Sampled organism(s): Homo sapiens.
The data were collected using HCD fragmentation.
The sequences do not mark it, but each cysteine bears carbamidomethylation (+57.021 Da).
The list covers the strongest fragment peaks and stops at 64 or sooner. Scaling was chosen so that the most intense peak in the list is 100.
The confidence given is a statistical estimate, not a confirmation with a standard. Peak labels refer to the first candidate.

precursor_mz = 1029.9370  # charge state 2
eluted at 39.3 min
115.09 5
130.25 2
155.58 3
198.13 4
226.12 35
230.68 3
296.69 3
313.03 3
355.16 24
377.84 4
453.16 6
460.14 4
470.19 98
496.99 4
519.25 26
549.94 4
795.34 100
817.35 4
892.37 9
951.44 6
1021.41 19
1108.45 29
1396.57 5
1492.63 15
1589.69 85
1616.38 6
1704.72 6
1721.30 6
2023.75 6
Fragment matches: 519.25 -> y5, 892.37 -> y8 +EED, 1021.41 -> y9 +E, 1108.45 -> y10 +S, 1492.63 -> y13 +PTW, 1589.69 -> y14 +P, 795.34 -> y14^2+, 1704.72 -> y15 +D, 226.12 -> b2 +PQ, 355.16 -> b3 +E, 470.19 -> b4 +D, 951.44 -> b8, 453.16 -> b4-17, 198.13 -> a2
Top hit: PQEDPPTWSEEEDGASER - very likely
Molecular formula: C85H123N23O37 | Intensity explained: 88% | Protein: Pleckstrin homology domain-containing family G member 6 (PLEKHG6, Q3KR16) | Observed mass: 2057.859 Da | Stretches of unproven order: P1-Q2, P6-W8, E11-D13, G14-R18